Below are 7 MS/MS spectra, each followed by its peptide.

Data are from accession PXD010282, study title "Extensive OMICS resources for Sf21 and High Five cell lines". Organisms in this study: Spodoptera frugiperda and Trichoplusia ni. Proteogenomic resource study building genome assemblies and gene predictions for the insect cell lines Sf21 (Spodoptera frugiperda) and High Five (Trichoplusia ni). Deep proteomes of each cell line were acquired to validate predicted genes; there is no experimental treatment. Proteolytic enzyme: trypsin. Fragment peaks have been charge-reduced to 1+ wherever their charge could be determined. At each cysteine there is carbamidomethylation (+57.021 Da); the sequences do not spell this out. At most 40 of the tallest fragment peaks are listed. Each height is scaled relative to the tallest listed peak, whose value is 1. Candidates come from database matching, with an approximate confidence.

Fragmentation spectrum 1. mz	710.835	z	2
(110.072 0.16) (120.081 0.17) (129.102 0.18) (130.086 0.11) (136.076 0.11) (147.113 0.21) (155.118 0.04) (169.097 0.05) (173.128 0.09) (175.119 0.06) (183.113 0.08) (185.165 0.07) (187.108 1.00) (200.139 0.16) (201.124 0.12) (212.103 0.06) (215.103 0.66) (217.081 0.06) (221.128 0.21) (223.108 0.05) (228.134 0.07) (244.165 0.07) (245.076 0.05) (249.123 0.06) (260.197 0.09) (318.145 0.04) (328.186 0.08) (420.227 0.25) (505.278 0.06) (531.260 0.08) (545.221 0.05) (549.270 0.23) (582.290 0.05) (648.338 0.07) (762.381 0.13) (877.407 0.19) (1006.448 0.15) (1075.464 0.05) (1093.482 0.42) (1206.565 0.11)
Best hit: DVLSEDNVECLK [99%]
Modifications: only the fixed ones
Elemental formula: C58H97N15O24S
Monoisotopic mass: 1419.6552 Da
Order taken from the database: D1-V2
Explained peaks: 129.102: y(1)-H2O | 130.086: y(1)-NH3 | 147.113: y(1) | 173.128: int(LS-CO) | 183.113: int(LS-H2O) | 187.108: a(2) | 201.124: int(LS) | 215.103: b(2) | 217.081: int(SE) | 245.076: int(ED) | 260.197: y(2) | 328.186: b(3) | 420.227: y(3) | 531.260: y(4)-H2O | 549.270: y(4) | 648.338: y(5) | 762.381: y(6) | 877.407: y(7) | 1006.448: y(8) | 1075.464: y(9)-H2O | 1093.482: y(9) | 1206.565: y(10)

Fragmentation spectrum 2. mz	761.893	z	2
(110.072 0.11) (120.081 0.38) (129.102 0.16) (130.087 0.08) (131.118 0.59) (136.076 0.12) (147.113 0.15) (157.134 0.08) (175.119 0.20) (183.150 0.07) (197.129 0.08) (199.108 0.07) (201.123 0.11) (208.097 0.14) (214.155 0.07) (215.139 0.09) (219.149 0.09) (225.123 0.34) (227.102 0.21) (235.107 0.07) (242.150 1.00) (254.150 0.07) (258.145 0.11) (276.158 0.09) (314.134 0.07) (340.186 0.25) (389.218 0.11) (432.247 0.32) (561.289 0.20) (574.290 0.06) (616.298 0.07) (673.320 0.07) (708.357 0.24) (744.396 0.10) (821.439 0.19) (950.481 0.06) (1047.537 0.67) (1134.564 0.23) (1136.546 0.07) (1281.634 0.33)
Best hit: IQFSPELFEGVEK [99%]
Modifications: none
Elemental formula: C71H107N15O22
Monoisotopic mass: 1521.7715 Da
Order taken from the database: I1-Q2, G10-V11
Explained peaks: 120.081: imm(F) | 129.102: y(1)-H2O | 130.087: y(1)-NH3 | 147.113: y(1) | 199.108: int(PE-CO) | 214.155: a(2) | 225.123: b(2)-NH3 | 227.102: int(PE) | 235.107: int(FS) | 242.150: b(2) | 258.145: y(2)-H2O | 276.158: y(2) | 314.134: int(SPE) | 340.186: int(PEL) | 389.218: b(3) | 432.247: y(4) | 561.289: y(5) | 616.298: int(PELFE) | 673.320: int(PELFEG) | 708.357: y(6) | 821.439: y(7) | 950.481: y(8) | 1047.537: y(9) | 1134.564: y(10) | 1281.634: y(11)

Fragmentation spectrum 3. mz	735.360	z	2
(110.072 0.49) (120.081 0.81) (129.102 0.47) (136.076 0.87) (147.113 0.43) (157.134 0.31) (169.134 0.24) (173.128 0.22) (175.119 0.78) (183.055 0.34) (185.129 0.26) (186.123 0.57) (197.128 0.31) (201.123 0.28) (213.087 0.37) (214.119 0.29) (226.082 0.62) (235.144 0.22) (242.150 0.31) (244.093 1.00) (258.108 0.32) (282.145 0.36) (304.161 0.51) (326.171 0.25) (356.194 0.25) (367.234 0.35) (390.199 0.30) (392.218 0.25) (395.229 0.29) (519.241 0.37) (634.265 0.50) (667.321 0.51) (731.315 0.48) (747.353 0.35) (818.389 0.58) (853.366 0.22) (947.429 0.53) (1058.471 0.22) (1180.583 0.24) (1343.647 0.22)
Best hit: [Gln->pyro-Glu]-QVALQEALDENEK [99%]
Modifications: cyclisation to pyroglutamate on the N-terminus
Elemental formula: C62H100N16O25
Monoisotopic mass: 1468.7046 Da
Order taken from the database: Q1-A3, N11-E12
Explained peaks: 129.102: y(1)-H2O | 147.113: y(1) | 282.145: b(3) | 367.234: a(4) | 390.199: y(3) | 395.229: b(4) | 519.241: y(4) | 634.265: y(5) | 747.353: y(6) | 818.389: y(7) | 947.429: y(8) | 1058.471: y(9)-NH3

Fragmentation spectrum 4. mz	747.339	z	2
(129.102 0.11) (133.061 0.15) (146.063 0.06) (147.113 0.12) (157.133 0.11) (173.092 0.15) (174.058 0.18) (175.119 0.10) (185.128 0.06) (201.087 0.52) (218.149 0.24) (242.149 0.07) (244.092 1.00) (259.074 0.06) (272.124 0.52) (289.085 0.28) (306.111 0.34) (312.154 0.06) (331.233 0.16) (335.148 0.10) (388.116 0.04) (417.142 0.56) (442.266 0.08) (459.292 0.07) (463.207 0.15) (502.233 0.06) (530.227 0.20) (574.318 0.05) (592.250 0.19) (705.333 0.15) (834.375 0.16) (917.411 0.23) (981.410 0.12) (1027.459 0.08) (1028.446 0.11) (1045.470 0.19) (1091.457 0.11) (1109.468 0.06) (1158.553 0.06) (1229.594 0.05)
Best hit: AEALQM[Oxidation]ELEQCR [99%]
Modifications: oxidation on M6
Elemental formula: C59H100N18O23S2
Monoisotopic mass: 1492.6650 Da
Order taken from the database: A1-E2
Explained peaks: 173.092: a(2) | 175.119: y(1) | 201.087: b(2) | 272.124: b(3) | 335.148: y(2) | 463.207: y(3) | 592.250: y(4) | 705.333: y(5) | 834.375: y(6) | 917.411: y(7)-CH4SO | 981.410: y(7) | 1045.470: y(8)-CH4SO | 1091.457: y(8)-H2O | 1109.468: y(8) | 1158.553: y(9)-CH4SO | 1229.594: y(10)-CH4SO

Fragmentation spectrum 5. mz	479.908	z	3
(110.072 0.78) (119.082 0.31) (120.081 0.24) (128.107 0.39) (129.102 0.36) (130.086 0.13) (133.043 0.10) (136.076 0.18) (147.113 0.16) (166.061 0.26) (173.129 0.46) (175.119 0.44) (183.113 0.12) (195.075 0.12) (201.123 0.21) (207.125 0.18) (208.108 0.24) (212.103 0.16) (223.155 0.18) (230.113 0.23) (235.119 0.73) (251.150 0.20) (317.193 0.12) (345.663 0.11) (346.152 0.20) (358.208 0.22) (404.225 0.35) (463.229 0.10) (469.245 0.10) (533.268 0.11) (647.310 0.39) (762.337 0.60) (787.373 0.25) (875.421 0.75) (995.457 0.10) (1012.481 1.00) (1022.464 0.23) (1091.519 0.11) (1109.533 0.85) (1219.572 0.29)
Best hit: VTQPHLDNESAAR [99%]
Modifications: none
Elemental formula: C59H96N20O22
Monoisotopic mass: 1436.7008 Da
Order taken from the database: V1-T2
Explained peaks: 110.072: imm(H) | 173.129: a(2) | 175.119: y(1) | 183.113: b(2)-H2O | 201.123: b(2) | 207.125: int(PH-CO) | 212.103: int(TQ-H2O) | 223.155: int(HL-CO) | 230.113: int(TQ) | 235.119: int(PH) | 251.150: int(HL) | 317.193: y(3) | 404.225: y(4) | 463.229: int(PHLD) | 533.268: y(5) | 647.310: y(6) | 762.337: y(7) | 875.421: y(8) | 995.457: y(9)-NH3 | 1012.481: y(9) | 1091.519: y(10)-H2O | 1109.533: y(10) | 1219.572: y(11)-H2O

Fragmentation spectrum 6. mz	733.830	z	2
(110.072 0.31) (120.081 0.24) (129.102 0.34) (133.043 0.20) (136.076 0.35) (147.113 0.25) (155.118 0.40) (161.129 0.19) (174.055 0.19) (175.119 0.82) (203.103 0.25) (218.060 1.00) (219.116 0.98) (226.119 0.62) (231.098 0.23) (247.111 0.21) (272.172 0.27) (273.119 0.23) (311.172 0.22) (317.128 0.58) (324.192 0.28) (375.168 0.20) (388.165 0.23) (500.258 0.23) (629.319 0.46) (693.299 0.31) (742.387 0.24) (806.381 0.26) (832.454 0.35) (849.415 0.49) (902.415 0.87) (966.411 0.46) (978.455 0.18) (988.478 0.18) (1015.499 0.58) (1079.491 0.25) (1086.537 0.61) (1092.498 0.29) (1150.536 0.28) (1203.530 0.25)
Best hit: GCVALCIENM[Oxidation]QR [99%]
Modifications: oxidation on M10
Elemental formula: C57H99N19O20S3
Monoisotopic mass: 1465.6476 Da
Order taken from the database: G1-C2, E8-Q11
Explained peaks: 133.043: imm(C(cam)) | 175.119: y(1) | 218.060: b(2) | 317.128: b(3) | 388.165: b(4) | 500.258: y(4)-CH4SO | 693.299: y(5) | 742.387: y(6)-CH4SO | 806.381: y(6) | 902.415: y(7)-CH4SO | 966.411: y(7) | 1015.499: y(8)-CH4SO | 1079.491: y(8) | 1086.537: y(9)-CH4SO | 1150.536: y(9)

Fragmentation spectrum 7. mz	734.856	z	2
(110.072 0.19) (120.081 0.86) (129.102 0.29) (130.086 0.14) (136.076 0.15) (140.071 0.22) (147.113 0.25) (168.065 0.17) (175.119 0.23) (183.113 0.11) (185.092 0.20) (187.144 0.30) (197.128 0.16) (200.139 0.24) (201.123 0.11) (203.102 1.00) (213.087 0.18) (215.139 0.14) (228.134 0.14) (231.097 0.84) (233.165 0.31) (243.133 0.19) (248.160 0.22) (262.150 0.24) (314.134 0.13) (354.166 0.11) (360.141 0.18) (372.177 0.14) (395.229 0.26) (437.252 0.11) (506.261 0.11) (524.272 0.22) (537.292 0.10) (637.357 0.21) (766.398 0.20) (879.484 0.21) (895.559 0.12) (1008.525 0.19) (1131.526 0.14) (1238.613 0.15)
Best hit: TETEELEIEFTK [99%]
Modifications: none
Elemental formula: C64H101N13O26
Monoisotopic mass: 1467.6981 Da
Order taken from the database: T1-E2, T3-E4
Explained peaks: 120.081: imm(F) | 129.102: y(1)-H2O | 130.086: y(1)-NH3 | 147.113: y(1) | 203.102: a(2) | 213.087: b(2)-H2O | 215.139: int(EL-CO) | 231.097: b(2) | 243.133: int(EL) | 248.160: y(2) | 314.134: b(3)-H2O | 354.166: int(EEL-H2O) | 360.141: int(ETE) | 372.177: int(EEL) | 395.229: y(3) | 506.261: y(4)-H2O | 524.272: y(4) | 637.357: y(5) | 766.398: y(6) | 879.484: y(7) | 1008.525: y(8) | 1238.613: y(10)